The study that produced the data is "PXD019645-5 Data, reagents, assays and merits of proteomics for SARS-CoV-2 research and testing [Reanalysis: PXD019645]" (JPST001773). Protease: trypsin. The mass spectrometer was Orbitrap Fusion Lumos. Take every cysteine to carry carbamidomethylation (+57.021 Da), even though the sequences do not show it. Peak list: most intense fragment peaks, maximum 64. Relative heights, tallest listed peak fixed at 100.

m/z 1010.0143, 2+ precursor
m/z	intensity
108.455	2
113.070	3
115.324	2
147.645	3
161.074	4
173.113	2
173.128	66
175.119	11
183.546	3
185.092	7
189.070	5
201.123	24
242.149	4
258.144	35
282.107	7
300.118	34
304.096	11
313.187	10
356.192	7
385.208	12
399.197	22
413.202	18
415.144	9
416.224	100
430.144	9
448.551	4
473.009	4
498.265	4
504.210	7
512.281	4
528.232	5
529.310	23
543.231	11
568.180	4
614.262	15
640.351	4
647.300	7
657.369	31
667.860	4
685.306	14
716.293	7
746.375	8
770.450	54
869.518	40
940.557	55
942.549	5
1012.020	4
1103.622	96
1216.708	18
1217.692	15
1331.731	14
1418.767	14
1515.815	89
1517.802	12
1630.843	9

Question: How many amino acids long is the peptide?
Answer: A total of 19 residues.

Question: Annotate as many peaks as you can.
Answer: 161.074 (GM-CO internal); 173.128 (a2); 175.119 (y1); 185.092 (PS internal); 189.070 (GM internal); 201.123 (b2); 242.149 (IQ internal); 258.144 (b3); 282.107 (DPS-H2O internal); 300.118 (DPS internal); 304.096 (GMD internal); 399.197 (y4-NH3); 413.202 (PSDI internal); 415.144 (DPSD internal); 416.224 (y4); 504.210 (b5); 512.281 (y5-NH3); 529.310 (y5); 647.300 (PSDIYA internal); 657.369 (y6); 770.450 (y7); 869.518 (y8); 940.557 (y9); 1103.622 (y10); 1216.708 (y11); 1331.731 (y12); 1418.767 (y13); 1515.815 (y14); 1630.843 (y15)

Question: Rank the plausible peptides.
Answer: SIGMDPSDIYAVIQIPGSR [99%]

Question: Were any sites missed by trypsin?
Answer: There are none.

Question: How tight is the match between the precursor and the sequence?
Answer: Computed m/z 1010.0144, giving -0.1 ppm error.

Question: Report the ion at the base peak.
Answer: The ion observed at m/z 416.224 is y4. It represents the last 4 residues (PGSR), charge 1+.

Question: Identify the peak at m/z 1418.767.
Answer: It is y13 at m/z 1418.767: the last 13 residues (SDIYAVIQIPGSR), charge 1+.